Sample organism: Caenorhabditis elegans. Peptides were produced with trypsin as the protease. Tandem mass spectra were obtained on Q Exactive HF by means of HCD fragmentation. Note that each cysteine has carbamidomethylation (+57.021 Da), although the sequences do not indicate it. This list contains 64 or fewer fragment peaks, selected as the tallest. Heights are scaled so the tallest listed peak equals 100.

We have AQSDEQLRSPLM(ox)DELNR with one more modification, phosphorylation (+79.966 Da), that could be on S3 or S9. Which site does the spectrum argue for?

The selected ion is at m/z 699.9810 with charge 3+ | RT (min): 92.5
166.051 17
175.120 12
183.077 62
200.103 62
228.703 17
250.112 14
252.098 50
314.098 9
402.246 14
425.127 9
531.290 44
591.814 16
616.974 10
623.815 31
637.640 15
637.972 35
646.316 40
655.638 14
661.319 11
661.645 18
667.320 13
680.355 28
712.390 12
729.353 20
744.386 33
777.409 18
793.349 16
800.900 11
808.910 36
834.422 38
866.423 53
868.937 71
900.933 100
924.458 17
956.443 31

The modification resides on S3; written in full, AQS(ph)DEQLRSPLM(ox)DELNR. What is seen for y12++ at 744.386, y13++ at 808.910 and y14++ at 866.423 fits S3 and does not fit S9.

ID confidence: 99%
Annotation:
  175.120 y1
  183.077 b2-NH3
  200.103 b2
  402.246 y3
  531.290 y4
  591.814 y10-CH4SO++
  623.815 y10++
  646.316 y5
  667.320 parent-H3PO4+++
  680.355 y11++
  712.390 y12-CH4SO++
  729.353 y6-CH4SO
  744.386 y12++
  793.349 y6
  808.910 y13++
  834.422 y14-CH4SO++
  866.423 y14++
  900.933 y15-H3PO4++